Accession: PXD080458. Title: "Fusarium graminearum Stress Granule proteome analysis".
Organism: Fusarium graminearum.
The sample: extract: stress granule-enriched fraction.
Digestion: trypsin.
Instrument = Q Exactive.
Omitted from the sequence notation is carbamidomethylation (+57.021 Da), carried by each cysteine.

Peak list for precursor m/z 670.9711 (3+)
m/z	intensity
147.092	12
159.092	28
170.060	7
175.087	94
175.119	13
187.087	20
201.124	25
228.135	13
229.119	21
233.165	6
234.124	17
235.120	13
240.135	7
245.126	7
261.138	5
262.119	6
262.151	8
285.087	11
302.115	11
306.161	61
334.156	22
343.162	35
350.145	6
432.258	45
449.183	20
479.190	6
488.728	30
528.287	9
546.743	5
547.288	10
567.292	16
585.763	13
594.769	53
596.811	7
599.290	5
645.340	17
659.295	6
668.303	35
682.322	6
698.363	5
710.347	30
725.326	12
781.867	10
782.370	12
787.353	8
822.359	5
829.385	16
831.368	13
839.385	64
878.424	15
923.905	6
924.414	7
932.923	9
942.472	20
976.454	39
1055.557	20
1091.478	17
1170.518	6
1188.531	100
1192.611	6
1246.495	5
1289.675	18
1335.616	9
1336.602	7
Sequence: FWDLNFPDHEYDAVSR
Confidence: confident, 99%
PTMs: none | Molecular formula: C93H123N23O28 | Monoisotopic mass: 2009.8908 Da | Explained intensity: 67% | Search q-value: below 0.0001 | Precursor neutral mass: 2009.891 Da | Stretches of unproven order: F1-W2, A13-V14
Ions assigned: 1188.531 (y10) | 839.385 (y7) | 306.161 (a2) | 594.769 (y10^2) | 432.258 (y4) | 976.454 (y8) | 668.303 (y11^2) | 343.162 (int(DLN)) | 488.728 (y8^2) | 710.347 (y6) | 159.092 (imm(W)) | 201.124 (int(DL-CO)) | 334.156 (b2) | 229.119 (int(DL)) | 449.183 (b3) | 234.124 (int(NF-CO)) | 1091.478 (y9) | 175.119 (y1) | 228.135 (int(LN)) | 585.763 (y10-H2O^2) | 725.326 (y12^2) | 782.370 (y13^2 iso1) | 302.115 (int(WD)) | 781.867 (y13^2) | 547.288 (y5) | 262.151 (y2) | 924.414 (y15-NH3^2 iso1) | 245.126 (y2-NH3) | 479.190 (int(PDHE)) | 262.119 (int(NF)) | 350.145 (int(PDH)) | 1170.518 (y10-H2O) | 923.905 (y15-NH3^2) | 822.359 (y7-NH3)
Likely co-fragmented peptide: GTVSESYPHLIFDGFTSR (3+), giving 567.292 (y5) | 829.385 (y7) | 942.472 (y8) | 1055.557 (y9) | 1192.611 (y10)